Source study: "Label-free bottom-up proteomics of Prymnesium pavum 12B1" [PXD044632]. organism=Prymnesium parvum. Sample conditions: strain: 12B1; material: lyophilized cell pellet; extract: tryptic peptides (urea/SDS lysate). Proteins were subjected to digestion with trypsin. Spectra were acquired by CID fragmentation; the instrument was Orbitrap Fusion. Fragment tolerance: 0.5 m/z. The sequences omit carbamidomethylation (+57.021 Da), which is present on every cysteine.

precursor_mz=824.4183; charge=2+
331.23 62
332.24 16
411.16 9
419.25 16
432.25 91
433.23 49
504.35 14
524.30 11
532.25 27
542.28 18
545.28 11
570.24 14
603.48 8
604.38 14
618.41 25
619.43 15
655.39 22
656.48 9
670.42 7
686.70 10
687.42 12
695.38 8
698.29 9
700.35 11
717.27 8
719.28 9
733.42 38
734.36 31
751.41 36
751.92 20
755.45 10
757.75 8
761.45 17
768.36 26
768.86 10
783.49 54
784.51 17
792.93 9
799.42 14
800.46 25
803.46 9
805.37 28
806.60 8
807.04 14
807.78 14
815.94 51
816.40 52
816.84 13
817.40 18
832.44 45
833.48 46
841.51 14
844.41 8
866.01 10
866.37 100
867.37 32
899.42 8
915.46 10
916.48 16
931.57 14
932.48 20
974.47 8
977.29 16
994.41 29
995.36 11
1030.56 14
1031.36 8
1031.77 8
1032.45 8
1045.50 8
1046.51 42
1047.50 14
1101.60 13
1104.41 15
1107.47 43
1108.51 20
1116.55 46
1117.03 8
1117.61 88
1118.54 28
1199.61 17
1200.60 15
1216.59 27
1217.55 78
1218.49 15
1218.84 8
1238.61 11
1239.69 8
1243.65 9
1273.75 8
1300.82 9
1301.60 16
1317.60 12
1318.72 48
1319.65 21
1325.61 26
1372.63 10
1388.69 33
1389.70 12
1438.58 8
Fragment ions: y3 (331.23), y4 (432.25), y5 (618.41), y6 (733.42), y7 (832.44), y8 (931.57), y9 (1045.50), y10 (1116.55), b5 (532.25), b6 (603.48), b7 (717.27), b8 (816.40), b9 (915.46), b10 (1030.56), b11 (1216.59), b12 (1317.60), b7-NH3 (700.35), b8-NH3 (799.42), b11-NH3 (1199.61), a5 (504.35), b10 iso1 (1031.36), b11-NH3 iso1 (1200.60)
Interpretation: FIDGVANVVDWTPSK
How sure: 99%
Modifications: none | Molecular formula: C76H114N18O23 | Calculated monoisotopic mass: 1646.8304 Da | Error: -5.1 ppm | Intensity explained: 26% | Observed mass: 1646.822 Da